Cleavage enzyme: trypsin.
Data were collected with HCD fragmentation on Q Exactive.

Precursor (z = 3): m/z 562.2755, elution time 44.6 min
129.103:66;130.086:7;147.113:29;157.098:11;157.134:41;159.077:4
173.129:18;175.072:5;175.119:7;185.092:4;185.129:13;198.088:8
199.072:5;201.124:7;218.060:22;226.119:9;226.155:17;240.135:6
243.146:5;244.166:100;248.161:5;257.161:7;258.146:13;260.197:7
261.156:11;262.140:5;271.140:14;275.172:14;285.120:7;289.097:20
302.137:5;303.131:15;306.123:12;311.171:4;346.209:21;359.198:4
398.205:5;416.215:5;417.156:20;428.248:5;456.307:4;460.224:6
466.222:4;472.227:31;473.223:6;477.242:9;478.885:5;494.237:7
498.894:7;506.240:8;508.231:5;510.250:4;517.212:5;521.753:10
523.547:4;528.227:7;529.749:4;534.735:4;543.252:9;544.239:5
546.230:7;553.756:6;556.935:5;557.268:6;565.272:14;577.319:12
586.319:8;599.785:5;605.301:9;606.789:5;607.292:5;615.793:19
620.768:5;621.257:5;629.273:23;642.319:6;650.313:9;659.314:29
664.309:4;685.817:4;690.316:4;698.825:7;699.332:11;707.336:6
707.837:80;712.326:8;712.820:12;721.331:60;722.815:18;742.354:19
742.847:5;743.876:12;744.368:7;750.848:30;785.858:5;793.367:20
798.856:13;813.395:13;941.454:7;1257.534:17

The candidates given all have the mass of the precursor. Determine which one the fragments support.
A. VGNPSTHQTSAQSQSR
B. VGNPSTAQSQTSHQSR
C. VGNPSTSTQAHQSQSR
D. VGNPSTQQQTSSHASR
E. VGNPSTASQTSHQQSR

C, VGNPSTSTQAHQSQSR. b and y ion matches: 11 for A, 10 for B, 15 for C, 9 for D and 11 for E.

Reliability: 90%
Assignments: 707.837: y13++, 129.103: a2, 472.227: y13+++, 659.314: y12++, 793.367: y15++, 742.354: y6, 615.793: y11++, 303.131: internal-SQS, 271.140: b3, 565.272: y10++, 813.395: y7, 157.098: b2, 699.332: y13-NH3++, 521.753: y9++, 477.242: y4, 605.301: y5, 650.313: y12-H2O++, 712.326: b14++, 698.825: y13-H2O++, 285.120: internal-SQS-H2O, 175.119: y1, 941.454: y8, 607.292: y11-NH3++, 243.146: a3, 606.789: y11-H2O++